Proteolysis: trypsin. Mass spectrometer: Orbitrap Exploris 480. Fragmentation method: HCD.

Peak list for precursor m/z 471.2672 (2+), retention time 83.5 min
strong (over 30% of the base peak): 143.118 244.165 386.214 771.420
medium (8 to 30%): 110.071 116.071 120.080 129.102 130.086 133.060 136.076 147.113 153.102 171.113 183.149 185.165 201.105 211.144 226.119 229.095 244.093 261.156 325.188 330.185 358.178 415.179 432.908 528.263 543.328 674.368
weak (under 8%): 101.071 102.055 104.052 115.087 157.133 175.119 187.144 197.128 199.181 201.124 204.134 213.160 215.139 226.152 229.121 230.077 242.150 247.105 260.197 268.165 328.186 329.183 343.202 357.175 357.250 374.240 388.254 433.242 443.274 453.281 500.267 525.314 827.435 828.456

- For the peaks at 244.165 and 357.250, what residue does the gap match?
  Gap of 113.085 observed, consistent with residue mass 113.084 for leucine or isoleucine (L/I).

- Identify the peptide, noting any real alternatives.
  GLPMWLPK
P(correct): 99%
Other possibilities: n/a

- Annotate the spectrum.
  immonium M at 104.052; y1-18 at 129.102; y1-17 at 130.086; a2 at 143.118; y1 at 147.113; b2-18 at 153.102; b2 at 171.113; internal-LP-28 at 183.149; internal-LP at 211.144; y2 at 244.165; b3 at 268.165; y3 at 357.250; y6(2+) at 386.214; internal-PMW at 415.179; y4-18 at 525.314; internal-LPMW at 528.263; y4 at 543.328; y5 at 674.368; y6 at 771.420